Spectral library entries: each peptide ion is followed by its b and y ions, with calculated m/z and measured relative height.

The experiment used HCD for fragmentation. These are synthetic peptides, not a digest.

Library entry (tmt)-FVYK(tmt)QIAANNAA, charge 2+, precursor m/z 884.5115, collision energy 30
377.239 ... 19 b1
389.178 ... 2 y4
460.215 ... 2 y5
476.307 ... 17 b2
531.252 ... 3 y6
619.389 ... 39 b6^2
639.370 ... 6 b3
654.908 ... 58 b7^2
690.426 ... 38 b8^2
747.448 ... 53 b9^2
804.469 ... 100 b10^2
839.988 ... 63 b11^2
996.628 ... 6 b4
1124.687 ... 9 b5
1129.653 ... 6 y9
1237.771 ... 12 b6
1292.716 ... 7 y10
1308.808 ... 9 b7
1379.845 ... 6 b8
1391.784 ... 6 y11
1493.888 ... 3 b9

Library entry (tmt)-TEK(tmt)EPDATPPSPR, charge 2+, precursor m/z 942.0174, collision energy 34
175.119 ... 5 y1
272.172 ... 12 y2
331.218 ... 8 b1
456.257 ... 3 y4
460.260 ... 9 b2
553.309 ... 43 y5
579.824 ... 7 b6^2
654.357 ... 3 y6
665.866 ... 7 b8^2
712.391 ... 13 y11^2
714.393 ... 4 b9^2
725.394 ... 100 y7
776.912 ... 5 y12^2
806.435 ... 5 b11^2
817.518 ... 11 b3
854.962 ... 6 b12^2
937.474 ... 42 y9
946.561 ... 31 b4
1066.516 ... 5 y10
1158.641 ... 47 b6
1229.678 ... 6 b7
1330.725 ... 11 b8

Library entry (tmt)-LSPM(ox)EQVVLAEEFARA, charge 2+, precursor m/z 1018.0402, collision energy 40
246.156 ... 7 y2
317.193 ... 6 y3
343.254 ... 100 b1
430.286 ... 71 b2
464.262 ... 27 y4
593.304 ... 27 y5
674.374 ... 6 b4
722.347 ... 8 y6
793.384 ... 12 y7
906.468 ... 18 y8
1005.536 ... 19 y9
1104.605 ... 17 y10
1232.663 ... 17 y11
1361.706 ... 9 y12

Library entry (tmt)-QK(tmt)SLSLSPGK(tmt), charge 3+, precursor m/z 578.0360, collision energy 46
265.679 ... 11 y3^2
358.229 ... 22 b1
376.276 ... 64 y1
401.763 ... 32 b3^2
433.297 ... 39 y2
458.305 ... 28 b4^2
501.821 ... 54 b5^2
530.350 ... 100 y3
558.363 ... 18 b6^2
601.879 ... 8 b7^2
617.382 ... 39 y4
687.940 ... 5 y9^2
715.487 ... 5 b2
730.466 ... 13 y5
802.519 ... 11 b3
817.498 ... 14 y6
915.603 ... 7 b4
930.582 ... 6 y7
1002.635 ... 11 b5
1017.614 ... 7 y8

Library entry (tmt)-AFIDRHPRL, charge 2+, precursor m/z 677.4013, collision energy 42
288.203 ... 7 y2
301.207 ... 55 b1
339.712 ... 15 y5^2
385.256 ... 39 y3
416.748 ... 22 b5^2
448.276 ... 50 b2
453.767 ... 3 y7^2
485.277 ... 10 b6^2
522.315 ... 26 y4
533.803 ... 5 b7^2
561.360 ... 24 b3
611.854 ... 30 b8^2
676.387 ... 100 b4
678.416 ... 32 y5
832.488 ... 17 b5
969.547 ... 6 b6

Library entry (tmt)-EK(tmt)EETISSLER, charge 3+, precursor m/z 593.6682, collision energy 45
175.119 ... 100 y1
304.162 ... 6 y2
358.739 ... 5 b2^2
359.213 ... 15 b1
417.246 ... 3 y3
423.260 ... 12 b3^2
487.782 ... 31 b4^2
504.278 ... 6 y4
538.305 ... 41 b5^2
591.310 ... 14 y5
594.847 ... 15 b6^2
638.363 ... 14 b7^2
681.879 ... 3 b8^2
704.394 ... 8 y6
710.896 ... 3 y10^2
802.943 ... 3 b10^2
805.441 ... 13 y7
845.513 ... 1 b3
934.484 ... 9 y8
974.556 ... 3 b4
1063.527 ... 6 y9
1075.604 ... 4 b5

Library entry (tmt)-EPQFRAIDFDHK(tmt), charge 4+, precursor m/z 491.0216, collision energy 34
257.171 ... 86 y2^2
314.684 ... 14 y3^2
359.213 ... 28 b1
376.276 ... 86 y1
388.219 ... 28 y4^2
444.250 ... 8 b5^2
445.732 ... 3 y5^2
479.769 ... 6 b6^2
513.335 ... 25 y2
529.270 ... 14 b11^3
534.958 ... 14 y11^3
536.311 ... 6 b7^2
537.793 ... 6 y7^2
584.324 ... 8 b3
593.825 ... 100 b8^2
628.362 ... 3 y3
667.359 ... 8 b9^2
689.377 ... 3 y9^2
724.872 ... 61 b10^2

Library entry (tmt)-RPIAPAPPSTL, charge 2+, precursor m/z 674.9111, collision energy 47
132.102 ... 13 y1
233.150 ... 38 y2
320.182 ... 9 y3
382.753 ... 86 b5^2
386.271 ... 100 b1
417.234 ... 32 y4
418.271 ... 45 b6^2
466.798 ... 30 b7^2
483.324 ... 9 b2
514.287 ... 53 y5
558.840 ... 2 b9^2
596.408 ... 17 b3
667.445 ... 42 b4
764.498 ... 21 b5
835.535 ... 40 b6